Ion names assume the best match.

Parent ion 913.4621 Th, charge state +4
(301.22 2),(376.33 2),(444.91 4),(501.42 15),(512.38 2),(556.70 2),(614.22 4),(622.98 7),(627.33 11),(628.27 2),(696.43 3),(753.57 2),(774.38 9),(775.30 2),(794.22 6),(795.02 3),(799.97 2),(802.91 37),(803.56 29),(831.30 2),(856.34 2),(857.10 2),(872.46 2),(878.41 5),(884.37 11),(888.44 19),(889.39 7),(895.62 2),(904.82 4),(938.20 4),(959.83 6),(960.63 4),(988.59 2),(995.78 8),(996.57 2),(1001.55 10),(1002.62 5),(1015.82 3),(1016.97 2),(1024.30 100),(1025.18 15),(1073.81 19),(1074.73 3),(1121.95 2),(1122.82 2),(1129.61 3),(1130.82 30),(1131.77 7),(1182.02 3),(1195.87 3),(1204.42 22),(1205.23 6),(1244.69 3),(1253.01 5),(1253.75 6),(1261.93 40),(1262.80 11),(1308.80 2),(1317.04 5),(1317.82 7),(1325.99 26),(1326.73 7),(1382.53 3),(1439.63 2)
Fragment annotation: 938.20 y16++; 995.78 y17++; 1024.30 y18++; 1073.81 y19++; 1130.82 y20++; 1204.42 y21++; 1261.93 y22++; 1325.99 y23++; 884.37 y23+++; 301.22 b1+; 512.38 b3+; 627.33 b4+; 774.38 b5+; 888.44 b6+; 1001.55 b7+; 501.42 b7++; 1129.61 b8+; 1244.69 b9+; 802.91 b12++; 628.27 b4+ isotope; 775.30 b5+ isotope; 889.39 b6+ isotope; 1002.62 b7+ isotope
Peptide candidates:
1) (tmt)-APNDFNLQDFNVGDYIQAVLDRNLAENISR - 99%
Mods: a TMT 6/10/11-plex tag on the N-terminus; Chemical formula: C157[13C]4H249N44[15N]O52; Protein: Glycogen phosphorylase, liver form (Pygl, P09811); Residues: 249-278; Organism: Rattus norvegicus; Measured neutral mass: 3649.819 Da; Order not shown by the fragments: P2-N3, Y15-R30

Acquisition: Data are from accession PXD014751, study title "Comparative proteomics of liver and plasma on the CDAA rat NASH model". Organism(s): Rattus norvegicus. Sample conditions: strain: Han Wistar (RjHan:WI); time: 12 weeks on diet; diet: CDAA and CSAA animals mixed in one TMT plex. Protease for the digest: trypsin. The instrument was Orbitrap Fusion Lumos, and the fragmentation method was CID. MS2 resolution: low (0.5 m/z tolerance).